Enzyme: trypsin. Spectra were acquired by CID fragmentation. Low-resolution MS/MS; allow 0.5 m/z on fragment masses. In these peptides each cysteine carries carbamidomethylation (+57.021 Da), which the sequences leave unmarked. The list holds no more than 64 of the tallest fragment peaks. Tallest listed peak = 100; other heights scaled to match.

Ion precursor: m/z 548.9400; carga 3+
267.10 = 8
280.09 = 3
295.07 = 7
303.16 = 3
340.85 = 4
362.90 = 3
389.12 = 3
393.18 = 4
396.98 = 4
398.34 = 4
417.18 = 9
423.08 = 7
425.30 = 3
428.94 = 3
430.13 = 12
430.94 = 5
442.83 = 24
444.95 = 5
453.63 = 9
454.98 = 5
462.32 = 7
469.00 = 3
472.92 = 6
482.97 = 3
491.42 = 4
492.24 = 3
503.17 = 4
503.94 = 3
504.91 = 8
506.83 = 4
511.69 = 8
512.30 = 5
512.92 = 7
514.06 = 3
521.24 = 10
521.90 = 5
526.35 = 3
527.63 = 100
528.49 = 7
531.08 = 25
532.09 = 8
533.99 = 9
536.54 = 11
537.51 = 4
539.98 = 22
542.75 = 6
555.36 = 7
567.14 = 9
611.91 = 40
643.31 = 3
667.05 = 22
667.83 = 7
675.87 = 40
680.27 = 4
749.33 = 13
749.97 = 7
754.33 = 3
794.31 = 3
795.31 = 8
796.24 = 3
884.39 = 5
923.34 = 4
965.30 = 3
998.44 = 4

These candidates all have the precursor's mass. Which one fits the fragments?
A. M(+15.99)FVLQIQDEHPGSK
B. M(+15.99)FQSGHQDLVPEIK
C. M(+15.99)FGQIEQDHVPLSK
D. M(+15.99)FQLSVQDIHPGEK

Answer: D

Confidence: 0.99
Fragment annotation: 267.10 (a2), 295.07 (b2), 417.18 (b7-18(2+) or b7-17(2+)), 423.08 (b3), 430.13 (y4), 453.63 (y8-17(2+) or y8-18(2+)), 462.32 (y8(2+)), 511.69 (y9(2+)), 539.98 (b9(2+)), 555.36 (y10(2+)), 567.14 (y5), 611.91 (y11(2+)), 675.87 (y12(2+)), 680.27 (y6), 749.33 (y13(2+)), 795.31 (y7), 796.24 (y7 13C), 923.34 (y8), 965.30 (b8)